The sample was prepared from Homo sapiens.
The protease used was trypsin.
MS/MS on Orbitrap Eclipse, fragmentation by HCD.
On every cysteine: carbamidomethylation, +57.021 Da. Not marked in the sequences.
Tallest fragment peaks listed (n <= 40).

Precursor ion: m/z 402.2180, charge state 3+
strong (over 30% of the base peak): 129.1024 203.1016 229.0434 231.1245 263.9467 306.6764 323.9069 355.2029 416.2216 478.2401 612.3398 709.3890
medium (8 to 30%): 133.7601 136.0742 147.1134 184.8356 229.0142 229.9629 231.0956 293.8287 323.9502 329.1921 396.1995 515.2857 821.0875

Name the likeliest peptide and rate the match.
  TEKHPPVSPGR - very strong

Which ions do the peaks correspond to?
a2 at 203.1016; b2 at 231.0956; y6++ at 306.6764; y3 at 329.1921; y7++ at 355.2029; y4 at 416.2216; b4-H2O at 478.2401; y5 at 515.2857; y6 at 612.3398; y7 at 709.3890

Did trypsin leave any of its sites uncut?
1 missed, following K3.

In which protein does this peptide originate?
Ankyrin-2 (ANK2, Q01484), residues 1922 to 1932.

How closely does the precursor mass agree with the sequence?
Referenced to the computed m/z of 402.2193, the error is -3.2 ppm.